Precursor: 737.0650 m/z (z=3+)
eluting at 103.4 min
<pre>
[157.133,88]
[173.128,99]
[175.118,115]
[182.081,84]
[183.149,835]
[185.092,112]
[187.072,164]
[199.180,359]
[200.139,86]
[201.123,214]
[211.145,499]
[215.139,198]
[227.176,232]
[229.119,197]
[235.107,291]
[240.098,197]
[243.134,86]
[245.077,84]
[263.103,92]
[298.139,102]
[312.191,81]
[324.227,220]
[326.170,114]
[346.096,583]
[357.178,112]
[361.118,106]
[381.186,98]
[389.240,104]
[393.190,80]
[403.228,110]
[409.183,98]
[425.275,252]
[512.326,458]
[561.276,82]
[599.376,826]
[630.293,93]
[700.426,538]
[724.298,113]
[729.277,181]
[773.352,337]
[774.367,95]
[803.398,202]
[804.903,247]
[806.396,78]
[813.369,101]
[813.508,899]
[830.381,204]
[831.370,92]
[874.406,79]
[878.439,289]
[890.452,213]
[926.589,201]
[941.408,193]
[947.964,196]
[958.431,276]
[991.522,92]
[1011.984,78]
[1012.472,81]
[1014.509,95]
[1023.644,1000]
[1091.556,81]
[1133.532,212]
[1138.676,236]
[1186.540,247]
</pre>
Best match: LLENC[+57.0215]AEQLDPILTPILEK
Reliability: high
Modifications: carbamidomethylation on C5; Intensity explained: 60%; Source protein: IAD-1alpha dynein heavy chain (GL50803_00100906, A8BUK9); Termini: one end was not made by the enzyme
Marked peaks: 183.149 -> PI-CO internal | 199.180 -> a2 | 201.123 -> LD-CO internal | 211.145 -> PI internal | 215.139 -> LT internal | 227.176 -> b2 | 229.119 -> LD internal | 243.134 -> LE internal | 312.191 -> LTP internal | 324.227 -> PIL internal | 326.170 -> LDP internal | 357.178 -> LEN internal | 361.118 -> C[+57.0215]AE internal | 389.240 -> y3 | 425.275 -> PILT internal | 512.326 -> y9 2+ | 599.376 -> y5 | 630.293 -> b5 | 700.426 -> y6 | 813.508 -> y7 | 926.589 -> y8 | 941.408 -> b8-NH3 | 958.431 -> b8 | 1023.644 -> y9 | 1138.676 -> y10 | 1186.540 -> b10

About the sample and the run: This one is from Giardia lamblia ATCC 50803. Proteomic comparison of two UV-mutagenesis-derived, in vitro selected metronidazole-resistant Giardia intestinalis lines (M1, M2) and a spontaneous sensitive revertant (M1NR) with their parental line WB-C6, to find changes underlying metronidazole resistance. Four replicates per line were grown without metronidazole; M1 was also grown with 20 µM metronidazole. Experimental condition: material: trophozoite cells; medium: TYI-S-33; strain: WB-C6; genotype: parental, metronidazole sensitive. enzyme=trypsin. Fragmentation by HCD; spectra measured on Q Exactive Plus.